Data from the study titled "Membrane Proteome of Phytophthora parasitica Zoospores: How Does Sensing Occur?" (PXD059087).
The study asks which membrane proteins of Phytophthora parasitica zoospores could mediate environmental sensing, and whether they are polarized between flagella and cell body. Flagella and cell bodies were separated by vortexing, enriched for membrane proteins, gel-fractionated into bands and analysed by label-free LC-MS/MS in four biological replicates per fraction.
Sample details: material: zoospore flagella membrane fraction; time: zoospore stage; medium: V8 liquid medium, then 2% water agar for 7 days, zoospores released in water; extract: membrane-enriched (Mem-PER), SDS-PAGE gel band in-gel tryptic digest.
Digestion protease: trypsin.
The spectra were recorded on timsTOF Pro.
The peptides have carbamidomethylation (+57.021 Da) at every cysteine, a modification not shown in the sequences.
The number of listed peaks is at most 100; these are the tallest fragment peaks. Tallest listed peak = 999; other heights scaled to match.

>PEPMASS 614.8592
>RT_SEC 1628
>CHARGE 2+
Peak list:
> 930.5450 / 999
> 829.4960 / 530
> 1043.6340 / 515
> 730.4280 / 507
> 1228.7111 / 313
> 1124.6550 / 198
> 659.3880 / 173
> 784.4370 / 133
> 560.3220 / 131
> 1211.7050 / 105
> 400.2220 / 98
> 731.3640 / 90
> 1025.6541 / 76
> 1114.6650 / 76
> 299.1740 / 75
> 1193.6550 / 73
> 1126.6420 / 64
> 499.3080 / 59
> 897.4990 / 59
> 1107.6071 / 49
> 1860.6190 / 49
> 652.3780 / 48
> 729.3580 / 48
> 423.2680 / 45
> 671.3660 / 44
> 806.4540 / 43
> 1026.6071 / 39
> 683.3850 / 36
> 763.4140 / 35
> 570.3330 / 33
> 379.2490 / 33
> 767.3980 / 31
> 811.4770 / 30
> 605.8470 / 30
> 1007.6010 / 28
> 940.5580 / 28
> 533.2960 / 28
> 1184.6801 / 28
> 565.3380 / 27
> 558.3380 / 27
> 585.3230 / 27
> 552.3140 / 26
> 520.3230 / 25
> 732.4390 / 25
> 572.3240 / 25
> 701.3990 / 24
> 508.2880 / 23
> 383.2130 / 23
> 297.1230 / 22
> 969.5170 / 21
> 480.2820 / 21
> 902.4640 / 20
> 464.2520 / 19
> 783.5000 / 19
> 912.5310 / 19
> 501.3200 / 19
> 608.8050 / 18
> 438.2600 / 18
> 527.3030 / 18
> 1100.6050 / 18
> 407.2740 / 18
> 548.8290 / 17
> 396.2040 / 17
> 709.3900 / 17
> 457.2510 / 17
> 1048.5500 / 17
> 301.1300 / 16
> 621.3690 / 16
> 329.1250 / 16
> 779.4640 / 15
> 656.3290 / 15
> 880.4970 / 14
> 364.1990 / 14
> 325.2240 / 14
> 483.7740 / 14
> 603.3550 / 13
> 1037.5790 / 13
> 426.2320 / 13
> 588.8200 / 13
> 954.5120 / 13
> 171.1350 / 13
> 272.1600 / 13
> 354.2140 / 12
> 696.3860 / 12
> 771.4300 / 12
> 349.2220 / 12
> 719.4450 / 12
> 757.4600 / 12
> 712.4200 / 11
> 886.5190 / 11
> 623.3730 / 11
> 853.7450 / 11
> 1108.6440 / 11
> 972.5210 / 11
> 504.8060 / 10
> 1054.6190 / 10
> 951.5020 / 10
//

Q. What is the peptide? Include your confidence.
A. NALTVAVHYLK, very strong

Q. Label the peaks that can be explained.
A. 423.2680 is y3, 560.3220 is y4, 659.3880 is y5, 730.4280 is y6, 829.4960 is y7, 930.5450 is y8, 1043.6340 is y9, 1114.6650 is y10, 299.1740 is b3, 400.2220 is b4, 570.3330 is b6, 806.4540 is b8, 969.5170 is b9, 912.5310 is y8-H2O, 1026.6071 is y9-NH3, 548.8290 is y10-H2O²⁺, 552.3140 is b6-H2O, 652.3780 is b7-NH3, 951.5020 is b9-H2O, 533.2960 is b10-NH3²⁺, 605.8470 is precursor-H2O²⁺, 1228.7111 is precursor, 272.1600 is int. TVA, 301.1300 is int. HY

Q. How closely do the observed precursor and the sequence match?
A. Theory gives m/z 614.8561; the error is then +5.1 ppm.

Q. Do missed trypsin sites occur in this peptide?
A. None present.

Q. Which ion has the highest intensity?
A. Peak m/z 930.5450 -> y8: the last 8 residues (TVAVHYLK), charge 1+.